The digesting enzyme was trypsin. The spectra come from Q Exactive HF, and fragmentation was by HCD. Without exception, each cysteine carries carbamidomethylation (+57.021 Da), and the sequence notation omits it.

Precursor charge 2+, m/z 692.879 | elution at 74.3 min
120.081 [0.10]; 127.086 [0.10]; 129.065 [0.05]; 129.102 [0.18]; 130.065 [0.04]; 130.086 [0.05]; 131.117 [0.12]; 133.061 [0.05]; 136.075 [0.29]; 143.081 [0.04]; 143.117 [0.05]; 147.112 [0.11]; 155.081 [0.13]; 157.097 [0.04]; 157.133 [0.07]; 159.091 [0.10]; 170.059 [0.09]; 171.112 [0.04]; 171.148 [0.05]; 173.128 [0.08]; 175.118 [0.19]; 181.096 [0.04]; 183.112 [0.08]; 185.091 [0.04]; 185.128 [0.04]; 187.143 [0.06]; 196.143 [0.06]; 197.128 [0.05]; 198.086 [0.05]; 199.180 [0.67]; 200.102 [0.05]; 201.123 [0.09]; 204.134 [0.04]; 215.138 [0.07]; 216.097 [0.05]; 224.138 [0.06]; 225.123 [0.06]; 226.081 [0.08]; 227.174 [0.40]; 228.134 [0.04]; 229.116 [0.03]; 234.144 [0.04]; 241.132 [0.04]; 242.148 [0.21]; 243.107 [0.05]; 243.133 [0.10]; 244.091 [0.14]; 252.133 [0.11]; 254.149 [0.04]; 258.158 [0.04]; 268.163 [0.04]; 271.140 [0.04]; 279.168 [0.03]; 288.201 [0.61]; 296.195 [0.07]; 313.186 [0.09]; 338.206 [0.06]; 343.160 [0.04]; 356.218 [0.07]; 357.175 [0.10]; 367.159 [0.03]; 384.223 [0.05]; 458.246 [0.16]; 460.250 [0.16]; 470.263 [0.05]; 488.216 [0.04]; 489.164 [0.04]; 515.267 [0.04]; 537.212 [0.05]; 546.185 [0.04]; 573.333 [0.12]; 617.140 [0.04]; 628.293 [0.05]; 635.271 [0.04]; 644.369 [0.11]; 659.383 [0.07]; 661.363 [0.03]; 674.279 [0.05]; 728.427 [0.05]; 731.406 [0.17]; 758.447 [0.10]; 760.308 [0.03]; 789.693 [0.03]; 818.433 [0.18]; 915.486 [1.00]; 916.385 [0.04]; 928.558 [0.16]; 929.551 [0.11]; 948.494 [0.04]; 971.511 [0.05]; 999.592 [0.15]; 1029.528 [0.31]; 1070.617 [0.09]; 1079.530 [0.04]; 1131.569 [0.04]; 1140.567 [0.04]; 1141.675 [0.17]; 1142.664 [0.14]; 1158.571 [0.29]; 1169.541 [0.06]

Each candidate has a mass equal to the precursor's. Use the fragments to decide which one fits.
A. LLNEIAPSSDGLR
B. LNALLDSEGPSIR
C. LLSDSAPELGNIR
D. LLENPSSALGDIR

Final answer: D, LLENPSSALGDIR.

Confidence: 90%
Interpreted peaks: 143.12 = internal-LG-CO | 157.10 = internal-PS-CO | 157.13 = internal-AL-CO | 171.11 = internal-LG | 175.12 = y1 | 185.09 = internal-PS | 185.13 = internal-AL | 199.18 = a2 | 201.12 = internal-DI-CO | 215.14 = internal-LE-CO | 216.10 = internal-EN-CO | 225.12 = internal-LE-H2O | 226.08 = internal-EN-H2O | 227.17 = b2 | 229.12 = internal-DI | 242.15 = internal-ALG | 243.13 = internal-LE | 244.09 = internal-EN | 288.20 = y2 | 338.21 = b3-H2O | 343.16 = internal-PSSA | 356.22 = b3 | 357.18 = internal-LEN | 458.25 = y9++ | 460.25 = y4 | 470.26 = b4 | 515.27 = y10++ | 573.33 = y5 | 644.37 = y6 | 731.41 = y7 | 818.43 = y8 | 915.49 = y9 | 1029.53 = y10 | 1079.53 = b11-H2O | 1140.57 = y11-H2O | 1158.57 = y11